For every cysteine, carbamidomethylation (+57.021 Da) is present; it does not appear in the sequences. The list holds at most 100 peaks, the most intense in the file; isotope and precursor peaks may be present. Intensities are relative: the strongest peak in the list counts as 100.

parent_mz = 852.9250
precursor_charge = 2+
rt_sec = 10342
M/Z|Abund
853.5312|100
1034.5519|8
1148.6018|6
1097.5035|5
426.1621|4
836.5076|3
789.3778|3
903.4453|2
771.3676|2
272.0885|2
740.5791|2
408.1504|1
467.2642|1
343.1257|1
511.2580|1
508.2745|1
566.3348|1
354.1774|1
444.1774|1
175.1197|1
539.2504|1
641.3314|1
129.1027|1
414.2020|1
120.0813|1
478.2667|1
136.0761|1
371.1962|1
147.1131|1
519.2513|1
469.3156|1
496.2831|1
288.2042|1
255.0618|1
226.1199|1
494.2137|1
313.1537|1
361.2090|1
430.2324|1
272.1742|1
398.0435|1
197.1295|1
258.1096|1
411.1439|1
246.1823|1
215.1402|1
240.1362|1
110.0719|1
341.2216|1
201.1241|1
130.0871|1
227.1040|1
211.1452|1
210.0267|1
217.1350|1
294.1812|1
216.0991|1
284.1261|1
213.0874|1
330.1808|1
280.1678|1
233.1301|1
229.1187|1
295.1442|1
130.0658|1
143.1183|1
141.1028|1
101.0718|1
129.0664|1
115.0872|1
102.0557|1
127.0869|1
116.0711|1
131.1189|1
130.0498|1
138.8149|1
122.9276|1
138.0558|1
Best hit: (fo)-NEATINPTNTLFDVK
How sure: strong
Theoretical neutral mass: 1703.8366 Da
Precursor error: -0.7 ppm
Protein match: Chaperonin protein BiP (BN1205_095730, A0A0F7V8D8)
Measured neutral mass: 1703.835 Da
Fragment ions: y1+ at 147.1131; y2+ at 246.1823; y3+ at 361.2090; y4+ at 508.2745; y9+ at 1034.5519; y10+ at 1148.6018; b2+ at 272.0885; b3+ at 343.1257; b4+ at 444.1774; y1-H2O+ at 129.1027; y1-NH3+ at 130.0871; b2-NH3+ at 255.0618; b4-H2O+ at 426.1621; b5-H2O+ at 539.2504; int. TI-H2O at 197.1295; int. TI at 215.1402; int. TN at 216.0991; int. NPT at 313.1537; int. PTNT at 414.2020; int. TNTL at 430.2324; imm E at 102.0557; imm F at 120.0813

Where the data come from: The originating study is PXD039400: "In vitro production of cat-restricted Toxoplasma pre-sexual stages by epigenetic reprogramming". Organisms in this study: Homo sapiens and Toxoplasma gondii RH. Protein digestion was performed with trypsin. The instrument used was Q Exactive HF.